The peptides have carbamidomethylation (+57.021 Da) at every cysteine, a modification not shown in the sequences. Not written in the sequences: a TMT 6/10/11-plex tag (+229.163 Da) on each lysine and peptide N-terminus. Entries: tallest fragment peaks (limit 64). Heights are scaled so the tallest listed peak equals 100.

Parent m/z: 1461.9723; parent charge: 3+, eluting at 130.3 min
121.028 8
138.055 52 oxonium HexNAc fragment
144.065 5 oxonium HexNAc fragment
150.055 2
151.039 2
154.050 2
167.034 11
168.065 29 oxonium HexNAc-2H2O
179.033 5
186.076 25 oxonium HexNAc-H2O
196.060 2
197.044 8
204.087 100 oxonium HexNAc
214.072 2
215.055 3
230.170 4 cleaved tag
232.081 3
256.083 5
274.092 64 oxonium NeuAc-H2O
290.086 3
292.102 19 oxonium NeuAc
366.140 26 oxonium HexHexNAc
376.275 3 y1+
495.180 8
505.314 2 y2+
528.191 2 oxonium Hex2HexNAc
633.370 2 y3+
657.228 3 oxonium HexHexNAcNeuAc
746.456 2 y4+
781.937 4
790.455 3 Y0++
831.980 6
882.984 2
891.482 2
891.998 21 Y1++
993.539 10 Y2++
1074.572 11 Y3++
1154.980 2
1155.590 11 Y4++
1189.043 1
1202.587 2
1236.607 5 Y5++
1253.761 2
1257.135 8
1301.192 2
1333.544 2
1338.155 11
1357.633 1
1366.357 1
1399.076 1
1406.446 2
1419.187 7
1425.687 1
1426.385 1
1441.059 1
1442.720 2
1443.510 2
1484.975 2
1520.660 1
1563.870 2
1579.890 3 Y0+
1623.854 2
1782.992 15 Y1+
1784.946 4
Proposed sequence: FNLTEIQEK with an N-glycan of about 2804 Da, composition not settled
P(correct): 0.90

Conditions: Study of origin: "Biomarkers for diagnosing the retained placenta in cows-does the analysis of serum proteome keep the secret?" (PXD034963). The sample is from Bos taurus. Serum proteins (35 µg) reduced with DTT, alkylated with iodoacetamide, acetone-precipitated, trypsin-digested, TMT sixplex labelled with pooled internal standard; nanoLC on C18 50 cm column, 120 min gradient, Q Exactive DDA. Recorded for this sample: material: serum; time: 12-24 h after calving; mixed groups: retained placenta and physiologic puerperium samples plus pooled internal standard. Peptides were generated by digestion with trypsin. For these measurements the instrument was Q Exactive.